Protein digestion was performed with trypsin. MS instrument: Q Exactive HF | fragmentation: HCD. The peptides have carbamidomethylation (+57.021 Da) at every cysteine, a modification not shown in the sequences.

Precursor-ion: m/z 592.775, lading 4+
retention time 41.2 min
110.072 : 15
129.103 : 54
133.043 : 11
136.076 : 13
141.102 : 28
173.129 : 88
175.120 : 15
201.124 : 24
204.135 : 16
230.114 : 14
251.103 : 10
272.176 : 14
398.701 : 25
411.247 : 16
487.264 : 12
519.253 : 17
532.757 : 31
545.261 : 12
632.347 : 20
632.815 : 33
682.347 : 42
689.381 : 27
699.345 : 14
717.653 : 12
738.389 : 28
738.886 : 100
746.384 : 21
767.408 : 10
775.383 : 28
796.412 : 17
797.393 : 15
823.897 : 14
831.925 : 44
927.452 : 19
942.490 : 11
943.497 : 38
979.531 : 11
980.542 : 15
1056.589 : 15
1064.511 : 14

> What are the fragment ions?
Imm-H at 110.07, Imm-C(cam) at 133.04, a2 at 173.13, y1 at 175.12, b2 at 201.12, y3 at 411.25, y8²⁺ at 532.76, b5 at 545.26, y10²⁺ at 632.82, y11²⁺ at 682.35, y6 at 767.41, y13²⁺ at 775.38, y14-NH3²⁺ at 823.90, y7 at 927.45, y8 at 1064.51

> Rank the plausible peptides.
1. SLQESCNGEVSLHCLQDHVR | firm

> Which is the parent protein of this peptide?
Transmembrane protein 214 (tmem214, F1QEL0), residues 627 to 646.

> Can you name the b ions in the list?
b2 and b5.